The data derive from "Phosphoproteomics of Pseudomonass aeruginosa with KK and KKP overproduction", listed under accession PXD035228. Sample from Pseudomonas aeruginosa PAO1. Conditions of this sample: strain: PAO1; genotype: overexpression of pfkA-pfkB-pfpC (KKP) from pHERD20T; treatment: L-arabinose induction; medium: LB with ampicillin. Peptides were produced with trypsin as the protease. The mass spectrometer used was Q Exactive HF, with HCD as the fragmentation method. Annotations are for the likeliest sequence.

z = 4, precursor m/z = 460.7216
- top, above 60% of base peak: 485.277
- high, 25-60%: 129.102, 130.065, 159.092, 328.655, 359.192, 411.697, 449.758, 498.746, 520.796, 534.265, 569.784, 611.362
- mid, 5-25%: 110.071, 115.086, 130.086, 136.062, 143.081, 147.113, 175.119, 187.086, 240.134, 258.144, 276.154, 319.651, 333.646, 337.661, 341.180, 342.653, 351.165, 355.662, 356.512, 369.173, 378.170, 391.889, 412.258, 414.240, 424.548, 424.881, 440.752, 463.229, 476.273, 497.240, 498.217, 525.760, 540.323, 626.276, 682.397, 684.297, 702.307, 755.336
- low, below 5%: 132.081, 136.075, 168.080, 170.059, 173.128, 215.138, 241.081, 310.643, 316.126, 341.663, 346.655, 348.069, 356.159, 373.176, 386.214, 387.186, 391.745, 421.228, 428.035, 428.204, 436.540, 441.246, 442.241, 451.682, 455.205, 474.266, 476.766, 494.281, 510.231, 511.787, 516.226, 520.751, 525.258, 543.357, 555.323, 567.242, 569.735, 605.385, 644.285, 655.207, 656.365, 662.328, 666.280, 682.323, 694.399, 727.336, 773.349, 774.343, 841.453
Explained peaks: y1+ (147.113), y2+ (276.154), y5+ (682.323), y5++ (341.663), y7++ (463.229), y8++ (498.746), y9++ (534.265), y9+++ (356.512), y10++ (569.784), y12++ (727.336), b2+ (258.144), b3+ (387.186), b4+ (516.226), b5+ (702.307), b6+ (773.349), y1-H2O+ (129.102), y1-NH3+ (130.086), y7-H3PO4++ (414.240), y8-H3PO4++ (449.758), y9-H3PO4++ (485.277), y9-H2O++ (525.258), y10-H3PO4++ (520.796), b2-H2O+ (240.134), b3-H2O+ (369.173), b4-H2O+ (498.217), b5-H2O+ (684.297), b5-H2O++ (342.653), b6-H2O+ (755.336), b6-H2O++ (378.170), b13-NH3++ (774.343), a3+ (359.192), AA-CO internal (115.086), AA internal (143.081), AASR internal (386.214), imm W (159.092)
Rank 1: EKEEWAAASRPKT[+79.9663]EK
Probability correct: 99%
Modified residues: phosphorylation on T13; Calculated monoisotopic mass: 1838.8564 Da; Precursor error: +0.5 ppm; Share of listed intensity explained: 56%; Backbone bonds with an ion: 10 of 14; Precursor neutral mass: 1838.857 Da